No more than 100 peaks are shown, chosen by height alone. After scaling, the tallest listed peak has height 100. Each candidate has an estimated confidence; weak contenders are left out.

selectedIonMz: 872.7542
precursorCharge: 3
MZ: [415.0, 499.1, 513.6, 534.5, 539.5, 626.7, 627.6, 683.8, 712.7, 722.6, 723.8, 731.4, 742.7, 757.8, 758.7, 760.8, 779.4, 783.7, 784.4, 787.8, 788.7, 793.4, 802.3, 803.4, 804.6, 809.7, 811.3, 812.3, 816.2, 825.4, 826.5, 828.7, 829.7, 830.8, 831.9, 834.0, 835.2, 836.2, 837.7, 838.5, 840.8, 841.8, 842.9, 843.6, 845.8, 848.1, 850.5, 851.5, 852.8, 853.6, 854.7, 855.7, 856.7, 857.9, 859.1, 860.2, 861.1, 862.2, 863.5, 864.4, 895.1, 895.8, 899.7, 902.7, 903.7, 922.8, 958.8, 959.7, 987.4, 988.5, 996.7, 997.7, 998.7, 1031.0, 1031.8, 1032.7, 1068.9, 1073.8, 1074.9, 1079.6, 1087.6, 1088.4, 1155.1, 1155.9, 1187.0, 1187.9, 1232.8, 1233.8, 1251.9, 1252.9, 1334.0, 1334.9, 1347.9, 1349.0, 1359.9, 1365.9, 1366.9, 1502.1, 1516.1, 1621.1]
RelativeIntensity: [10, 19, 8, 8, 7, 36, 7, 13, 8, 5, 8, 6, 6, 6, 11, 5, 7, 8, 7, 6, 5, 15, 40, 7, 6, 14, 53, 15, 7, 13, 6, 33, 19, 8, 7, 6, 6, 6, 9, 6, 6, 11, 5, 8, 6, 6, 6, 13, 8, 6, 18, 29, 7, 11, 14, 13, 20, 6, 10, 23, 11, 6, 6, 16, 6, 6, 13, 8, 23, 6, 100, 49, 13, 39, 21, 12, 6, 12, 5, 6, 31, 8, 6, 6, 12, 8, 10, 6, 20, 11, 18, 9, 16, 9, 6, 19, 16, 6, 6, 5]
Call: ESGGLLSGGVHGQADPSAPAPGSEWPR
Match probability: 0.99
Mods: none; Theoretical neutral mass: 2615.2364 Da; Error: +1.7 ppm; Intensity explained: 38%; Backbone bonds with an ion: 9 of 26; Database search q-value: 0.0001; Observed mass: 2615.241 Da
Peak annotations:
828.7,y7
415.0,y7(2+)
899.7,y8
996.7,y9
499.1,y9(2+)
534.5,y10(2+)
1251.9,y12
783.7,y15(2+)
958.8,y19(2+)
987.4,y20(2+)
758.7,b9
1365.9,b15
1621.1,b18
811.3,b18(2+)
895.1,b20(2+)
539.5,b6-H2O
1232.8,b14-H2O
802.3,b18-H2O(2+)
683.8,b15(2+) or y13(2+)
829.7,y7 isotope
997.7,y9 isotope
1252.9,y12 isotope

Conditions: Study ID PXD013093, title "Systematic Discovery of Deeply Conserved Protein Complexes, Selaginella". The sample was taken from Selaginella moellendorffii. Conditions of this sample: run type: fraction series; material: green tissue; extract: native protein extract, size exclusion chromatography; fraction: SEC fraction 20. Digestion protease: trypsin. The measurements were made on Orbitrap Fusion Lumos. Fragment masses are of low resolution, good to about 0.5 m/z.